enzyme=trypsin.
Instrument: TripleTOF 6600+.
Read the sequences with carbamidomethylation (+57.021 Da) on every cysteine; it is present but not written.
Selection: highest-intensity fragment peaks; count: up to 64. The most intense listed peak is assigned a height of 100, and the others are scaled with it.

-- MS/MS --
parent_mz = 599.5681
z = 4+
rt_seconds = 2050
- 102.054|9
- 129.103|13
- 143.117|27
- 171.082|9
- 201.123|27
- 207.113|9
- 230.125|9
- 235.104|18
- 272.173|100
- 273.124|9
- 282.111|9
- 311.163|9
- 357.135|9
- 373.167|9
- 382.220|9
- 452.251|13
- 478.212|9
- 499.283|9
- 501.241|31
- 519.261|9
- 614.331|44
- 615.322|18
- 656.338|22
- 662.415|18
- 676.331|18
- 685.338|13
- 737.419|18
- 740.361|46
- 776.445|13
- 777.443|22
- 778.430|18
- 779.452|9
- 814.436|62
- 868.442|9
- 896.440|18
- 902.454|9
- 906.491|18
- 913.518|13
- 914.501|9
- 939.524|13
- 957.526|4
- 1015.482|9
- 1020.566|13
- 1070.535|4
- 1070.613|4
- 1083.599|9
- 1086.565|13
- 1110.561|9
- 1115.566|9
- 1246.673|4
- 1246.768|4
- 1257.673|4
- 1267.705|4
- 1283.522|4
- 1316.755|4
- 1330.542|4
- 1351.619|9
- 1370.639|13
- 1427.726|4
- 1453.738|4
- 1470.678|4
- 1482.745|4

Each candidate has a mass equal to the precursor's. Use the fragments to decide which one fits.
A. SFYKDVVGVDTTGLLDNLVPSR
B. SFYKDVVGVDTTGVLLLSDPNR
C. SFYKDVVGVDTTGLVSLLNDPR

Answer C: SFYKDVVGVDTTGLVSLLNDPR.

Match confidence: almost certain
Matched peaks: {"201.123": "SL internal", "207.113": "a2", "235.104": "b2", "272.173": "y2", "501.241": "y4", "614.331": "y5", "676.331": "b13-18^2+", "685.338": "b13^2+", "740.361": "b6", "814.436": "y7", "896.440": "b8", "913.518": "y8", "1083.599": "y10", "1110.561": "b10", "1267.705": "y12-18", "1482.745": "b14"}